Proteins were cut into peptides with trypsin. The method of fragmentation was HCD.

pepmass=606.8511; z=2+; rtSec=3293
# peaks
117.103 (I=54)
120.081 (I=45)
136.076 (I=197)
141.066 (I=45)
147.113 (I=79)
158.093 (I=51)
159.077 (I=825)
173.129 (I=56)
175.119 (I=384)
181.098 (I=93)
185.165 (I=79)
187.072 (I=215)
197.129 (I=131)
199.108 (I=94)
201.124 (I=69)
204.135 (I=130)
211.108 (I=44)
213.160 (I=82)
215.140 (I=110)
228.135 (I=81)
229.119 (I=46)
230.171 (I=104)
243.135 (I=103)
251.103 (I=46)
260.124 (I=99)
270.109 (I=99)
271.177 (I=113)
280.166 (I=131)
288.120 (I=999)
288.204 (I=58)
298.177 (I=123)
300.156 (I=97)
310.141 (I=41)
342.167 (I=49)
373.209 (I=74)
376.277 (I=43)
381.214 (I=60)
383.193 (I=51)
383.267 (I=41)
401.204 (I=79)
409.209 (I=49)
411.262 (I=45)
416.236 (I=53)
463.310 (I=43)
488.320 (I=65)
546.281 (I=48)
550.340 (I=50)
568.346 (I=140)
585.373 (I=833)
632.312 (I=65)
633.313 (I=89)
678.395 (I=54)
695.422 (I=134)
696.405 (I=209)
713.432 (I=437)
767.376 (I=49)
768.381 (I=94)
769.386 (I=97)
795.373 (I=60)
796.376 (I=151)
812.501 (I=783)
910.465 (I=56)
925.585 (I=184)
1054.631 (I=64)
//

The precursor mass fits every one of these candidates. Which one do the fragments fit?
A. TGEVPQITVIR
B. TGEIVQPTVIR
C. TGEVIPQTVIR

B, peptide TGEIVQPTVIR. b and y ions matched: 7 for A, 11 for B and 8 for C.

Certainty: high, 99%
Peak assignments: 141.066 (b2-H2O), 158.093 (y1-NH3), 159.077 (b2), 173.129 (internal TV-CO), 175.119 (y1), 181.098 (internal PT-H2O), 185.165 (internal IV-CO), 187.072 (internal GE), 199.108 (internal PT), 201.124 (internal TV), 213.160 (internal IV), 215.140 (internal EI-CO), 228.135 (internal VQ), 243.135 (internal EI), 260.124 (a3), 270.109 (b3-H2O), 271.177 (y2-NH3), 280.166 (internal PTV-H2O), 288.120 (b3), 288.204 (y2), 298.177 (internal PTV), 300.156 (internal GEI), 373.209 (a4), 383.193 (b4-H2O), 401.204 (b4), 411.262 (internal PTVI), 488.320 (y4), 568.346 (y5-NH3), 585.373 (y5), 695.422 (y6-H2O), 696.405 (y6-NH3), 713.432 (y6), 812.501 (y7), 925.585 (y8), 1054.631 (y9)